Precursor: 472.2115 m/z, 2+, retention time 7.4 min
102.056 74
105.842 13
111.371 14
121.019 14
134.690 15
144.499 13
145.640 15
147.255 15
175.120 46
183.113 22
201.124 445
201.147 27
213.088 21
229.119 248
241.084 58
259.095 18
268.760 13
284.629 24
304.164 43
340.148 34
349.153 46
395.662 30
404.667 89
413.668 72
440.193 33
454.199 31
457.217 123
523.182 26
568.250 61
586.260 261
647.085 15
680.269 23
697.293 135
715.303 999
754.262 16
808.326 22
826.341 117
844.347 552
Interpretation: VEEEH[Oxidation]ER
Conf.: 90%
PTMs: oxidation on H5 | Precursor error: +4.4 ppm | Share of listed intensity explained: 89% | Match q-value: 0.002 | Protein: Rubrerythrin (SAMN02745219_03239, A0A1M6LTK3) | Residues: 114-120 | Residues whose order the peaks leave open: none
Fragment assignments:
102.056 74 immonium E
105.842 13 ?
111.371 14 ?
121.019 14 ?
134.690 15 ?
144.499 13 ?
145.640 15 ?
147.255 15 ?
175.120 46 y(1)
183.113 22 ?
201.124 445 a(2)
201.147 27 ?
213.088 21 ?
229.119 248 b(2)
241.084 58 int(EE-H2O)
259.095 18 int(EE)
268.760 13 ?
284.629 24 y(4)-H2O^2
304.164 43 y(2)
340.148 34 b(3)-H2O
349.153 46 y(5)-H2O^2
395.662 30 ?
404.667 89 ?
413.668 72 y(6)-H2O^2
440.193 33 y(3)-NH3
454.199 31 ?
457.217 123 y(3)
523.182 26 ?
568.250 61 y(4)-H2O
586.260 261 y(4)
647.085 15 ?
680.269 23 ?
697.293 135 y(5)-H2O
715.303 999 y(5)
754.262 16 ?
808.326 22 ?
826.341 117 y(6)-H2O
844.347 552 y(6)

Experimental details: Species of origin: Desulfofundulus sp. TPOSR. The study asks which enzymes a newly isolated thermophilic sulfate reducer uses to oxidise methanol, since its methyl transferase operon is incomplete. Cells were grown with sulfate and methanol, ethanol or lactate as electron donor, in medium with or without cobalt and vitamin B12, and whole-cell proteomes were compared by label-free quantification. Sample conditions: strain: TPOSR (DSM 110707); genome: GCF_011393055.1; material: cells; treatment: lactate (20 mM) as electron donor; time: mid-exponential phase. The enzyme used for digestion was trypsin. Instrument: Orbitrap Exploris 480, HCD.